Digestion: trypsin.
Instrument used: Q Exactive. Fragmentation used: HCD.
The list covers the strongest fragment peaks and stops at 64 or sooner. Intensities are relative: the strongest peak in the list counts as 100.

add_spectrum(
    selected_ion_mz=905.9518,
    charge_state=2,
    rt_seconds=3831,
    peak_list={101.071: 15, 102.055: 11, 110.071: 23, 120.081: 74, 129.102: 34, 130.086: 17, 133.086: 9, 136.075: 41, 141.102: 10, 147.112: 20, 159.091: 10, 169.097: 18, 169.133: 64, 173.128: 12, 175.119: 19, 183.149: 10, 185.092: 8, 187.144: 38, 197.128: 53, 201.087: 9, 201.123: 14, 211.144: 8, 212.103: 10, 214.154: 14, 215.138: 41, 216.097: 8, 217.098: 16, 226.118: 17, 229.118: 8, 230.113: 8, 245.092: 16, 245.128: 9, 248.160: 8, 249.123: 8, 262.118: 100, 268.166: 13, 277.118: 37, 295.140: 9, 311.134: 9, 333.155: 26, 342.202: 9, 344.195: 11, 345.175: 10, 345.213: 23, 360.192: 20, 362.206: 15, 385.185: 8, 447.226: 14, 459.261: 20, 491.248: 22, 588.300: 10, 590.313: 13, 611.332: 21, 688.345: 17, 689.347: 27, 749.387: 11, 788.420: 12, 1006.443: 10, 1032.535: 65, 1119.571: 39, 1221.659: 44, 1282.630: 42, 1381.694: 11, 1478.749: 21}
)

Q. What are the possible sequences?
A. FNAPVYSPFVTENPTK, 0.99

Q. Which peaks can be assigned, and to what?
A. immonium E 102.055 | immonium F 120.081 | y1-H2O 129.102 | y1-NH3 130.086 | immonium Y 136.075 | internal-AP-CO 141.102 | y1 147.112 | internal-AP 169.097 | internal-PV-CO 169.133 | internal-VT-CO 173.128 | internal-SP 185.092 | internal-PV 197.128 | internal-VT 201.123 | internal-NP 212.103 | b2-NH3 245.092 | internal-PF 245.128 | y2 248.160 | b2 262.118 | internal-APV 268.166 | b3 333.155 | internal-PFV 344.195 | y3 345.213 | internal-PVY 360.192 | internal-PVYS 447.226 | y4 459.261 | y5 588.300 | y6 689.347 | y7 788.420 | y9 1032.535 | y10 1119.571 | y11 1282.630 | y12 1381.694 | y13 1478.749

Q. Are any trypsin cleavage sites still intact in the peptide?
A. There are none.

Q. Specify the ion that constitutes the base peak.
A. It is b2 at m/z 262.118: the first 2 residues (FN), charge 1+.